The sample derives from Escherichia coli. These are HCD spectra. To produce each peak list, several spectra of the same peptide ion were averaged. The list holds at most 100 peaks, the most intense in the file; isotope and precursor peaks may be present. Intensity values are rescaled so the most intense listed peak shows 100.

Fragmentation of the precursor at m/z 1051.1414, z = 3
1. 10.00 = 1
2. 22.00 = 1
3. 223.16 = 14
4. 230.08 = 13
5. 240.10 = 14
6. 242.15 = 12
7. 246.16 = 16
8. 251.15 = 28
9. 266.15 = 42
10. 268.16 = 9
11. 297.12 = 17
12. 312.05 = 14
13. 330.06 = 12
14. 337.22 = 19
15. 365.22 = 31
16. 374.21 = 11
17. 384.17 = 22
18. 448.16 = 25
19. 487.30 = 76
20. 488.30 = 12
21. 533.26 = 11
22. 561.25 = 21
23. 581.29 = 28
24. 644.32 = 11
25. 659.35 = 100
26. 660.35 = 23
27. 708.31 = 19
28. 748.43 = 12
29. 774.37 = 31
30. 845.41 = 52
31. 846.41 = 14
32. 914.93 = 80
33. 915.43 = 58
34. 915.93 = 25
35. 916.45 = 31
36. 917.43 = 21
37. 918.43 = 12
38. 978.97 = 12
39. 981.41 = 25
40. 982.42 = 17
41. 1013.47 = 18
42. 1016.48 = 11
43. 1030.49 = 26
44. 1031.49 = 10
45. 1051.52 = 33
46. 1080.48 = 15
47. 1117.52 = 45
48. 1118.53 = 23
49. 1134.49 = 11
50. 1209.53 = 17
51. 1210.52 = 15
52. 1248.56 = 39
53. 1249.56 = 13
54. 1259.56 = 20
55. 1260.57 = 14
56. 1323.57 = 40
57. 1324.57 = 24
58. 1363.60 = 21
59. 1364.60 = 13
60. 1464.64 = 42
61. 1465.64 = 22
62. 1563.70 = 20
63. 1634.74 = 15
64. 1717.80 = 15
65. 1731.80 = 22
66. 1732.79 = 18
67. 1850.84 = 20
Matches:
1. YM[+15.9949]HLFSGEVENPPAVTDMSNAADGDLQAR (99%)
Elemental formula: C133H203N37O48S2; Calculated mass: 3150.4023 Da
Peak labels: 246.16 -> y2, 374.21 -> y3, 487.30 -> y4, 659.35 -> y6, 774.37 -> y7, 845.41 -> y8, 916.45 -> y9, 1030.49 -> y10, 1117.52 -> y11, 1248.56 -> y12, 1363.60 -> y13, 1464.64 -> y14, 1563.70 -> y15, 1634.74 -> y16, 1731.80 -> y17, 914.93 -> y18++, 448.16 -> b3, 561.25 -> b4, 708.31 -> b5, 981.41 -> b8, 1080.48 -> b9, 1209.53 -> b10, 1323.57 -> b11, 1013.47 -> y10-NH3, 384.17 -> b3-CH4SO, 644.32 -> b5-CH4SO, 1016.48 -> b9-CH4SO, 1259.56 -> b11-CH4SO, 533.26 -> a4, 223.16 -> int. HL-CO, 242.15 -> int. LQ, 251.15 -> int. HL, 266.15 -> int. PPA, 268.16 -> int. PAV, 365.22 -> int. PPAV, 581.29 -> int. PPAVTD, 488.30 -> y4 iso1, 660.35 -> y6 iso1, 846.41 -> y8 iso1, 915.43 -> y18++ iso1, 915.93 -> y18++ iso2, 982.42 -> b8 iso1, 1031.49 -> y10 iso1, 1118.53 -> y11 iso1, 1210.52 -> b10 iso1, 1249.56 -> y12 iso1, 1260.57 -> b11-CH4SO iso1, 1324.57 -> b11 iso1, 1364.60 -> y13 iso1, 1465.64 -> y14 iso1, 1732.79 -> y17 iso1